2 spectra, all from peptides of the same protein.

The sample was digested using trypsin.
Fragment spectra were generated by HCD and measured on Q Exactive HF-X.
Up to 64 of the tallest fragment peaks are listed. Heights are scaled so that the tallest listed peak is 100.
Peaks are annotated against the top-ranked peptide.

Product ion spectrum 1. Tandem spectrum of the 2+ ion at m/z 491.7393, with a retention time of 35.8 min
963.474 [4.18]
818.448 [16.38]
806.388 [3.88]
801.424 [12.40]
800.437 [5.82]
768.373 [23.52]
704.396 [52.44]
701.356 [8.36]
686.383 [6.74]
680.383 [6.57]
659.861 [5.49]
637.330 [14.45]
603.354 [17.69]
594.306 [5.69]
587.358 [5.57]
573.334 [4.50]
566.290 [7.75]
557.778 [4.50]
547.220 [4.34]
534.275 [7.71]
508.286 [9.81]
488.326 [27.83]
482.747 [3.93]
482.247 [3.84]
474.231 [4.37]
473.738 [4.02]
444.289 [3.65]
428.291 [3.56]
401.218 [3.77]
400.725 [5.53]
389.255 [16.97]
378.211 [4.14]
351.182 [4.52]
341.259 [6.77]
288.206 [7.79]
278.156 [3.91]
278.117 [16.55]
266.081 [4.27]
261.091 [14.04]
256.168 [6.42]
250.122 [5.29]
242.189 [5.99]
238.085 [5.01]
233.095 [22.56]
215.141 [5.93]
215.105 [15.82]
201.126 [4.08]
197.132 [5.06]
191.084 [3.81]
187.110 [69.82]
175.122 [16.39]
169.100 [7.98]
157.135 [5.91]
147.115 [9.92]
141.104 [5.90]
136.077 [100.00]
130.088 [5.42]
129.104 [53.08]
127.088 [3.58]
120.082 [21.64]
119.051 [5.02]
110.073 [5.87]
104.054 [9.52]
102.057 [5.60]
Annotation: 147.115 is y1+ +K; 508.286 is y4+ +TM[Oxidation]I; 637.330 is y5+ +E; 768.373 is y6+ +M; 215.105 is b2+ +DV; 129.104 is y1-H2O+; 130.088 is y1-NH3+; 242.189 is y2-H2O+; 444.289 is y4-CH4SO+; 573.334 is y5-CH4SO+; 187.110 is a2+; 102.057 is Imm-E; 104.054 is Imm-M
First choice: DVMETM[Oxidation]IK
Certainty: 0.99
Probably co-isolated: YNTDVTLR, charge 2, m/z 491.26; its peaks: 175.122 is y1+; 278.117 is b2+; 288.206 is y2+; 389.255 is y3+; 488.326 is y4+; 603.354 is y5+; 818.448 is y7+

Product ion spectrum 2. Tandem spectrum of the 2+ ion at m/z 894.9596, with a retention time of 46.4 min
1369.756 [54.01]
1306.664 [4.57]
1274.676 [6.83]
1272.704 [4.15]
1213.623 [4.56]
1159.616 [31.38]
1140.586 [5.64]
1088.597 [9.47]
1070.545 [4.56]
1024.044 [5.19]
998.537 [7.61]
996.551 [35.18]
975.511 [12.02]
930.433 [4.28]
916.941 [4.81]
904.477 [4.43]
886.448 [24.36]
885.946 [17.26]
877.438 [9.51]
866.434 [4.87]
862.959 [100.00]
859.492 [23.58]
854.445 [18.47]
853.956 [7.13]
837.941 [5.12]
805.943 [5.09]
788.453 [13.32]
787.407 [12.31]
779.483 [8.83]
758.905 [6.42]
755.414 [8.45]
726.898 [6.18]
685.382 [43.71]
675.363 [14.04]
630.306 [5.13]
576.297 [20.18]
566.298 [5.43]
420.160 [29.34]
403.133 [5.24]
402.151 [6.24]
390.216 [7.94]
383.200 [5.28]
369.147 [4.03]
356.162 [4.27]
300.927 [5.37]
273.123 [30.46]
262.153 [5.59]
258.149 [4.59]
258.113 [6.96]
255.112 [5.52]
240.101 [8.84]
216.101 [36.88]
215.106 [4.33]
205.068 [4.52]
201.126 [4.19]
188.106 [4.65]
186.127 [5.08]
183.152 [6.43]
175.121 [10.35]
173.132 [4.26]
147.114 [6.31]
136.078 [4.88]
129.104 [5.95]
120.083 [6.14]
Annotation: 175.121 is y1+ +R; 262.153 is y2+ +S; 390.216 is y3+ +Q; 576.297 is y4+ +W; 675.363 is y5+ +V; 788.453 is y6+ +L; 859.492 is y7+ +A; 996.551 is y8+ +H; 1159.616 is y9+ +Y; 1272.704 is y10+ +I; 1369.756 is y11+ +P; 685.382 is y11++; 758.905 is y12++ +M[Oxidation]; 787.407 is y13++ +G; 837.941 is y14++ +T; 216.101 is b2+ +NT; 273.123 is b3+ +G; 420.160 is b4+ +M[Oxidation]; 630.306 is b6+ +PI; 930.433 is b8+ +YH; 1213.623 is b11+ +ALV; 726.898 is y12-CH4SO++; 755.414 is y13-CH4SO++; 255.112 is b3-H2O+; 356.162 is b4-CH4SO+; 402.151 is b4-H2O+; 403.133 is b4-NH3+; 566.298 is b6-CH4SO+; 188.106 is a2+; 862.959 is p-CH4SO++; 885.946 is p-H2O++; 886.448 is p-NH3++; 205.068 is internal GM[Oxidation]; 136.078 is Imm-Y
First choice: NTGM[Oxidation]PIYHALVWQSR
Certainty: 0.99

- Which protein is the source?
  Glycerol kinase (glpK, A0AAW8RBP6, Carnobacterium divergens).

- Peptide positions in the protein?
  NTGMPIYHALVWQSR (92-106), DVMETMIK (390-397).

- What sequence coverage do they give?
  5% of the sequence (23 out of 500 residues).